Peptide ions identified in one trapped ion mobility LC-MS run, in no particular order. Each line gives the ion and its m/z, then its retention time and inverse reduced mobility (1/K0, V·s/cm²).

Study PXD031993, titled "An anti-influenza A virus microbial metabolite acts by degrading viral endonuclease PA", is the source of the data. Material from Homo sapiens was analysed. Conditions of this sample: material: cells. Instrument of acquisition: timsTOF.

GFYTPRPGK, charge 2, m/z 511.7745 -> 1/K0 0.848, RT 14.4 min
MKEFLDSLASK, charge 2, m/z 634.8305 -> 1/K0 0.958, RT 38.3 min
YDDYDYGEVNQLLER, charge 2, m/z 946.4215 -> 1/K0 1.127, RT 59.5 min
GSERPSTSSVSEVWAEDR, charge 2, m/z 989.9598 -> 1/K0 1.151, RT 31.1 min
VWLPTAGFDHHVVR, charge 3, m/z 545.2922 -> 1/K0 0.865, RT 44.7 min
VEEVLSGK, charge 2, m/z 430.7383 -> 1/K0 0.790, RT 13.8 min
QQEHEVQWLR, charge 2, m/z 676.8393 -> 1/K0 0.984, RT 24.9 min
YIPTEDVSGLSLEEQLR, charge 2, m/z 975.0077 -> 1/K0 1.154, RT 62.1 min
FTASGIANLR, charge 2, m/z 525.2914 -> 1/K0 0.867, RT 37.2 min
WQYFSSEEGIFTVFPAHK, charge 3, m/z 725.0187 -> 1/K0 0.999, RT 76.4 min
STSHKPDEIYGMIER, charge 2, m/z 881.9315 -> 1/K0 1.105, RT 30.0 min
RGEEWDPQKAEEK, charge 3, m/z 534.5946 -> 1/K0 0.857, RT 10.5 min
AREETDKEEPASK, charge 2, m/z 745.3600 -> 1/K0 0.925, RT 5.1 min
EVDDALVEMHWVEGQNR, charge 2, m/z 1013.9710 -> 1/K0 1.197, RT 56.1 min
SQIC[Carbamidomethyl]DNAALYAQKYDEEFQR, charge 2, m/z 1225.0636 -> 1/K0 1.289, RT 49.0 min
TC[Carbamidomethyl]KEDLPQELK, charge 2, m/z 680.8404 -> 1/K0 0.985, RT 17.9 min
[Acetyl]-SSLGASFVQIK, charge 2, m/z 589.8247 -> 1/K0 0.962, RT 63.9 min
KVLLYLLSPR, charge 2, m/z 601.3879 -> 1/K0 0.977, RT 54.6 min
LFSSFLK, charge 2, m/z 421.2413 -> 1/K0 0.782, RT 51.0 min
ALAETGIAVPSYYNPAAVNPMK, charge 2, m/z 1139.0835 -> 1/K0 1.276, RT 65.5 min
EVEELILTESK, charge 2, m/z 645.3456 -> 1/K0 0.957, RT 44.2 min
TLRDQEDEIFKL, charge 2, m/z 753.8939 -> 1/K0 1.030, RT 52.8 min
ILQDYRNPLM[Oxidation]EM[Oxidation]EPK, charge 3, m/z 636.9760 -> 1/K0 0.892, RT 32.9 min
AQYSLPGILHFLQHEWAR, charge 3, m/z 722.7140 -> 1/K0 0.974, RT 83.1 min
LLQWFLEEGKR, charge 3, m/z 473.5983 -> 1/K0 0.780, RT 57.9 min
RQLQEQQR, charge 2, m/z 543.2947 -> 1/K0 0.860, RT 6.3 min